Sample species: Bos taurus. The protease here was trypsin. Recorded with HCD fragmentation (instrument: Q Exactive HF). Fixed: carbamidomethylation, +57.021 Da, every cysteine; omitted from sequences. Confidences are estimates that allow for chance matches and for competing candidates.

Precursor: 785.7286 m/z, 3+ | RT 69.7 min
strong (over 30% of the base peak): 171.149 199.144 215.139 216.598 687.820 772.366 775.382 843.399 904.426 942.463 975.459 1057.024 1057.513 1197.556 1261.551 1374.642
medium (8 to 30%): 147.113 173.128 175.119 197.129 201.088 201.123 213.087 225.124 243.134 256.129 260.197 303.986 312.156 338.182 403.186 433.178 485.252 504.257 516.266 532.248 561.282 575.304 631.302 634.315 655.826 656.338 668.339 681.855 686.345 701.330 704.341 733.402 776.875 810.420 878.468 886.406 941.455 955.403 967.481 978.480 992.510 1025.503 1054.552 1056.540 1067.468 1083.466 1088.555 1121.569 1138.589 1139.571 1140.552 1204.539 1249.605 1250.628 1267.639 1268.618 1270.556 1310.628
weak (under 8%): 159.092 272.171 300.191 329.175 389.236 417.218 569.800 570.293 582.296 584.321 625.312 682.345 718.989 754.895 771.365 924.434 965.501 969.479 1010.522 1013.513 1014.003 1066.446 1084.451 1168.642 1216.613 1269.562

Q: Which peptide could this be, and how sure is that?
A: ELSAERPLNEQIAEAEADEIK, 0.99

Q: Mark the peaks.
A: y1 147.113 | a2 215.139 | b2-H2O 225.124 | b2 243.134 | y2 260.197 | b3-H2O 312.156 | y3 389.236 | y4 504.257 | b10-H2O(2+) 561.282 | b10(2+) 570.293 | y5 575.304 | b11-H2O(2+) 625.312 | b11(2+) 634.315 | b6-H2O 668.339 | b12-H2O(2+) 681.855 | b12-NH3(2+) 682.345 | b6 686.345 | y6 704.341 | y7 775.382 | b8-H2O 878.468 | y8-H2O 886.406 | y8 904.426 | y17-NH3(2+) 969.479 | y9 975.459 | b9-H2O 992.510 | b9 1010.522 | y18(2+) 1013.513 | y19(2+) 1057.024 | y10 1088.555 | b10-H2O 1121.569 | b10 1139.571 | y11 1216.613 | b11-H2O 1249.605 | b11 1267.639

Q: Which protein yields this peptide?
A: Secretogranin-3 (SCG3, A6QLI2), residues 38 to 58.

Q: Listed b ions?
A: b2, b6, b9, b10 and b11.